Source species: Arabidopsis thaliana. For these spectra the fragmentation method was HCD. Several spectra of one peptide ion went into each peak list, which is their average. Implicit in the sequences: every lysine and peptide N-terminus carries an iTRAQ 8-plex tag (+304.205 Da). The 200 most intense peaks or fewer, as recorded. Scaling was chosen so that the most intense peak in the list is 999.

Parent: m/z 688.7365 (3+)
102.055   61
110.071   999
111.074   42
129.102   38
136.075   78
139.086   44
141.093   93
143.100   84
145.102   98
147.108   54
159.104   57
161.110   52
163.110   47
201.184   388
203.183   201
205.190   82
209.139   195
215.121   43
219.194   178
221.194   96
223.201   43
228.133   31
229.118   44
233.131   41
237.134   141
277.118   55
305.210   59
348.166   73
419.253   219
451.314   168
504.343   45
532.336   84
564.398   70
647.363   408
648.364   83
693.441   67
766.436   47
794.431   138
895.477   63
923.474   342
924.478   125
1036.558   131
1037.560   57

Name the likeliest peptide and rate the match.
* NLDFELVHVELK (secure)

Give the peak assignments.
{"102.055": "E immonium", "110.071": "H immonium", "111.074": "H immonium isotope", "209.139": "internal VH-CO", "229.118": "internal LD", "237.134": "internal VH", "277.118": "internal FE", "305.210": "tag ion", "419.253": "b1", "451.314": "y1", "504.343": "a2", "532.336": "b2", "564.398": "y2", "647.363": "b3", "648.364": "b3 isotope", "693.441": "y3", "766.436": "a4", "794.431": "b4", "895.477": "a5", "923.474": "b5", "924.478": "b5 isotope", "1036.558": "b6", "1037.560": "b6 isotope"}

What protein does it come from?
Glutathione S-transferase F2 (GSTF2, P46422), residues 26 to 37 (other genes whose proteins hold it: 1).

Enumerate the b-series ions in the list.
b1, b2, b3, b4, b5 and b6.

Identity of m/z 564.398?
The identity of the m/z 564.398 peak is y2: the last 2 residues (LK), charge 1+.